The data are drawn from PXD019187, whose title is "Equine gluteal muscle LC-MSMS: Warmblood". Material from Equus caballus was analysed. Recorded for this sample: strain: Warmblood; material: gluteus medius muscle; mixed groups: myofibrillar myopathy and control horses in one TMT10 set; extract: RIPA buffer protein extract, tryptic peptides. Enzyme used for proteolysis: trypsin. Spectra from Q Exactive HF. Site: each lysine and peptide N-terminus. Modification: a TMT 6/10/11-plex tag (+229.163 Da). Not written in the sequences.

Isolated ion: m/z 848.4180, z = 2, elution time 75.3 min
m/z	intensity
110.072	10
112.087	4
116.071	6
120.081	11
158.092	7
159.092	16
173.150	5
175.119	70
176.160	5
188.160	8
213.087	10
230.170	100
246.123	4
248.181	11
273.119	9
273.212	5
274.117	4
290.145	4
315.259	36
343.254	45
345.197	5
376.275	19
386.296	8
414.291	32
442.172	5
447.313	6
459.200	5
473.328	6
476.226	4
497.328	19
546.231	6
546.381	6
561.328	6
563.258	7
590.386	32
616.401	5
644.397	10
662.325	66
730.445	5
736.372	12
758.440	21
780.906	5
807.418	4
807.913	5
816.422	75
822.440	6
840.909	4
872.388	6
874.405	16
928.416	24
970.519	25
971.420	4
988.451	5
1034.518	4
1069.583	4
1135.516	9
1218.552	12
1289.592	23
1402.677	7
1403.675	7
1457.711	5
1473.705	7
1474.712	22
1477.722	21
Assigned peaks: 175.119 y1, 290.145 y2, 476.226 y3, 563.258 y4, 662.325 y5, 874.405 y7, 988.451 y8, 1135.516 y9, 343.254 b1, 414.291 b2, 561.328 b3, 822.440 b5, 1034.518 b7, 158.092 y1-NH3, 273.119 y2-NH3, 459.200 y3-NH3, 546.231 y4-NH3, 971.420 y8-NH3, 1218.552 y10-CH4SO, 1289.592 y11-CH4SO, 497.328 b3-CH4SO, 644.397 b4-CH4SO, 758.440 b5-CH4SO, 970.519 b7-CH4SO, 1069.583 b8-CH4SO, 1457.711 b11-CH4SO, 315.259 a1, 386.296 a2, 816.422 precursor-CH4SO++, 112.087 imm R-NH3, 120.081 imm F, 159.092 imm W, 230.170 tag ion, 274.117 y2-NH3 M+1
Top hit: LAM[Oxidation]FNPDVSWDR
Confidence: 99%
Alternative assignments: nothing close
Modifications: oxidation on M3; Stretches of unproven order: P6-D7